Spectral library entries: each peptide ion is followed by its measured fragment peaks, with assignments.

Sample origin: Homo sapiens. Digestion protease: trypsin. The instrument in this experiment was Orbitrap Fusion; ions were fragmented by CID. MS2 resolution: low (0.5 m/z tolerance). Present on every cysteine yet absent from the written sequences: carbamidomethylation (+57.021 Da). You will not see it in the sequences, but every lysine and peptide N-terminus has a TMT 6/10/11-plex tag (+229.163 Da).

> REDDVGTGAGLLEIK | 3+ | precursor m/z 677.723
230.3 8
315.9 14 b(3)(2+)
373.5 24 b(4)(2+)
376.4 39 y(1)
432.3 14
489.5 49 y(2)
490.6 13 y(2) 13C
529.4 8
530.4 15 b(8)(2+)
552.0 9
566.1 23 b(9)(2+) or y(9)(2+)
585.0 7
594.5 65 y(10)(2+) or b(10)(2+)
600.4 13
617.0 8
618.5 69 y(3)
619.7 11
620.9 9
624.3 9
628.0 7
630.5 8 b(3)
635.3 7
637.0 34
642.2 60 b(11)-H2O(2+)
644.4 7
645.6 19
647.2 10
648.5 9
651.1 100 b(11)(2+)
656.2 55
658.0 9
659.9 21
661.7 11
663.2 24
665.9 22
669.0 28
693.6 8
698.1 11
707.5 59 b(12)(2+)
713.6 12 y(4)-H2O
731.7 63 y(4)
740.5 18
745.3 8
746.6 17
757.6 9
763.0 13 b(13)-H2O(2+)
772.0 91 b(13)(2+)
773.9 13
778.4 10
800.6 17
803.3 11
826.4 20
828.6 38 b(14)(2+)
839.8 7
844.3 13
845.6 8
854.5 8
857.1 9
860.2 12
901.6 22 b(6)
923.4 30
937.0 27
1024.4 11
1187.3 8
Conf.: 99%